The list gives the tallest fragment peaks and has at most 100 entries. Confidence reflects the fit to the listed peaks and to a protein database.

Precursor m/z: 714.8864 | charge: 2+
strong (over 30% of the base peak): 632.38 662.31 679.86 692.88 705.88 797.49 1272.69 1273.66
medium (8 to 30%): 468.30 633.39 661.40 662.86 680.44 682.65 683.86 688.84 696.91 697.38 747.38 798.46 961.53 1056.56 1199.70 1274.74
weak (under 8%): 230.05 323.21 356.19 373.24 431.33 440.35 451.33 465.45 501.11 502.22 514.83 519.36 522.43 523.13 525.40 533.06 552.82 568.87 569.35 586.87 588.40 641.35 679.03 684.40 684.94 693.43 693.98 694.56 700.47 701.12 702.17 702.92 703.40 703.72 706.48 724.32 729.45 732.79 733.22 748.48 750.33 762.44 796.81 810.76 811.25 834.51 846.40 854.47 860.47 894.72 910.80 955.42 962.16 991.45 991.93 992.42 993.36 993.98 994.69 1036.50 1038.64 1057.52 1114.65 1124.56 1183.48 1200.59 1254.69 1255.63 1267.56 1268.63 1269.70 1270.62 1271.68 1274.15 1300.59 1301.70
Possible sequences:
1. (+304.21)-YTLDGTTPTR, very strong
Modified residues: a TMTpro tag on the N-terminus | Calculated monoisotopic mass: 1427.7581 Da | Precursor error: +0.1 ppm | Cleavages seen: 7 of 9 | Taxon: Streptomyces formicae | Precursor neutral mass: 1427.758 Da
Matched peaks:
y3+ +PTR: 373.24
y6+ +GTT: 632.38
y7+ +D: 747.38
y8+ +L: 860.47
y9+ +T: 961.53
b1+ +(+304.21)-Y: 468.30
b2+ +T: 569.35
b4+ +LD: 797.49
b5+ +G: 854.47
b7+ +TT: 1056.56
b9+ +PT: 1254.69
y3-NH3+: 356.19
y7-H2O+: 729.45
b7-H2O+: 1038.64
a1+: 440.35
parent-H2O++: 705.88
y6+ M+1: 633.39
y7+ M+1: 748.48
b4+ M+1: 798.46
b7+ M+1: 1057.52
b9+ M+1: 1255.63

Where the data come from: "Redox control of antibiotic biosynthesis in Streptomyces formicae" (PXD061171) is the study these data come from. Sample species: Streptomyces formicae. Biomass from SFM agar (5 days, cellophane) lysed in SDS, chloroform/methanol precipitation, trypsin digestion in SDC, TMT16plex labelling, pooled, high-pH reversed-phase fractionation, LC-MS/MS on Orbitrap Eclipse. Sample conditions: material: whole-cell biomass; medium: SFM agar; time: 5 days growth. Enzyme: trypsin. The instrument was Orbitrap Eclipse, and the fragmentation method was CID. Fragment m/z values are accurate only to about 0.5.